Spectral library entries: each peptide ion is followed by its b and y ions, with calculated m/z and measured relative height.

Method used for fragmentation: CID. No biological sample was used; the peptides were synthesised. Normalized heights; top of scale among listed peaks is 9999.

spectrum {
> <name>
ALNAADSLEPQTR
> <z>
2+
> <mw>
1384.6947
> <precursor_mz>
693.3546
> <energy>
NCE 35
# mz  Intensity  Ion
1211.590  200  b12+
1110.543  200  b11+
1087.538  400  y10+
1016.501  1100  y9+
945.464  1999  y8+
885.431  5800  b9+
830.437  1300  y7+
756.389  1400  b8+
743.405  900  y6+
657.836  100  y12++
643.305  500  b7+
630.321  3701  y5+
601.294  700  y11++
556.273  800  b6+
501.278  9999  y4+
441.246  600  b5+
370.208  400  b4+
299.171  200  b3+
276.167  200  y2+
}

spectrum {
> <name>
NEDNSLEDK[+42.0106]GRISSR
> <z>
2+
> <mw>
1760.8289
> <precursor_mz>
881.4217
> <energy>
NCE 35
# mz  Intensity  Ion
1587.724  400  b14+
1500.693  100  b13+
1413.661  300  b12+
1300.576  500  b11+
1289.681  200  y11+
1089.565  200  y9+
1087.454  200  b9+
960.522  1200  y8+
917.348  1800  b8+
845.495  9999  y7+
824.400  700  y14++
802.321  400  b7+
759.879  2900  y13++
750.850  900  b13++
707.334  100  b12++
702.365  9901  y12++
675.390  400  y6+
673.279  500  b6+
645.344  700  y11++
618.368  200  y5+
601.828  500  y10++
560.195  400  b5+
545.286  200  y9++
544.231  200  b9++
480.765  1400  y8++
473.163  300  b4+
462.267  700  y4+
423.251  5898  y7++
359.120  100  b3+
349.183  600  y3+
262.151  100  y2+
}

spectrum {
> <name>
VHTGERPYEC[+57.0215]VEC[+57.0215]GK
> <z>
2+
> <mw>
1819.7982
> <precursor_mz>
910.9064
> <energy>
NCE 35
# mz  Intensity  Ion
1674.700  400  b14+
1617.678  600  b13+
1584.678  2800  y13+
1483.630  1899  y12+
1457.648  9999  b12+
1426.609  300  y11+
1328.605  5297  b11+
1297.566  2600  y10+
1229.537  1500  b10+
1141.465  4599  y9+
1069.506  6298  b9+
1044.412  200  y8+
940.464  1700  b8+
881.349  1800  y7+
861.372  2500  y14++
837.854  4599  b14++
809.343  3100  b13++
792.843  8900  y13++
777.400  400  b7+
752.307  4899  y6+
742.319  600  y12++
729.328  2900  b12++
680.347  3798  b6+
664.806  1600  b11++
649.287  300  y10++
615.272  1200  b10++
592.276  1300  y5+
524.246  900  b5+
493.208  2400  y4+
395.204  100  b4+
389.204  400  b7++
364.165  4899  y3+
338.182  700  b3+
}

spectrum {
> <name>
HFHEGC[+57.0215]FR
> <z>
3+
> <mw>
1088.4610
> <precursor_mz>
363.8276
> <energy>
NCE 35
# mz  Intensity  Ion
668.282  3798  y5+
608.258  200  b5+
551.236  200  b4+
539.240  9999  y4+
482.218  4099  y3+
476.708  3601  y7++
458.182  600  b7++
422.194  4299  b3+
403.174  1200  y6++
384.648  1800  b6++
334.645  500  y5++
322.187  7499  y2+
304.632  5497  b5++
285.135  3899  b2+
276.122  6201  b4++
270.123  600  y4++
241.613  1600  y3++
211.600  6098  b3++
175.119  4599  y1+
143.071  200  b2++
}

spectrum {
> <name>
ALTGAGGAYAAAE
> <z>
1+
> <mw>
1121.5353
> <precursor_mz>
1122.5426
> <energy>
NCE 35
# mz  Intensity  Ion
975.489  9999  b12+
938.421  1720  y11+
904.452  9032  b11+
837.374  1612  y10+
833.415  5375  b10+
780.352  215  y9+
762.378  2473  b9+
709.315  860  y8+
652.294  860  y7+
599.315  645  b8+
595.272  215  y6+
524.235  215  y5+
}

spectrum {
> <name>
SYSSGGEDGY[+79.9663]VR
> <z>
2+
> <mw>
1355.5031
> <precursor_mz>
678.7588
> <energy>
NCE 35
# mz  Intensity  Ion
1182.399  500  b11+
1106.415  4799  y10+
1083.330  800  b10+
1019.383  4499  y9+
932.351  4499  y8+
875.329  3300  y7+
840.301  200  b9+
818.308  1100  y6+
783.279  1200  b8+
689.265  3798  y5+
668.252  700  b7+
635.243  400  y11++
574.238  3000  y4+
553.711  9999  y10++
539.210  200  b6+
517.217  600  y3+
510.195  600  y9++
482.188  400  b5+
466.679  900  y8++
425.167  200  b4+
338.135  1000  b3+
274.187  1000  y2+
251.103  1600  b2+
}

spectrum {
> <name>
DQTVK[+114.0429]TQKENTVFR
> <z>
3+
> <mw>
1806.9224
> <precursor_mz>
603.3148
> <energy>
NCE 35
# mz  Intensity  Ion
915.453  100  b7+
782.926  9999  y12++
765.389  900  y6+
732.402  3601  y11++
694.344  100  b11++
686.347  200  b5+
682.868  4199  y10++
643.820  200  b10++
636.346  600  y5+
586.799  200  b9++
561.799  1300  y9++
522.303  600  y4+
511.275  200  y8++
447.246  500  y7++
444.209  100  b4+
421.256  200  y3+
345.140  300  b3+
322.187  200  y2+
244.093  800  b2+
}

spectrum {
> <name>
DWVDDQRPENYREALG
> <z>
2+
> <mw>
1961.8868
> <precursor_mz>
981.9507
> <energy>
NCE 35
# mz  Intensity  Ion
1255.534  100  b10+
1141.491  600  b9+
1048.506  1999  y9+
951.453  200  y8+
944.435  700  b15++
924.437  9301  y15++
915.396  1000  b7+
887.893  400  b14++
852.374  400  b13++
831.398  200  y14++
822.410  1000  y7+
787.853  300  b12++
781.863  200  y13++
724.350  2500  y12++
708.367  200  y6+
666.836  9999  y11++
602.807  100  y10++
}

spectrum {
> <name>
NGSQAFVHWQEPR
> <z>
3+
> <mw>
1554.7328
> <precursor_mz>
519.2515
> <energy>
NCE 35
# mz  Intensity  Ion
721.352  2839  y12++
715.352  370  y5+
704.336  123  b7+
692.841  6542  y11++
649.325  9999  y10++
642.791  864  b11++
605.268  247  b6+
585.296  8642  y9++
578.270  247  b10++
549.778  4567  y8++
529.273  370  y4+
476.243  3086  y7++
458.199  370  b5+
426.709  1728  y6++
421.201  123  b8++
401.214  494  y3+
387.162  494  b4+
358.180  247  y5++
272.172  2469  y2+
259.104  617  b3+
175.119  247  y1+
172.072  617  b2+
}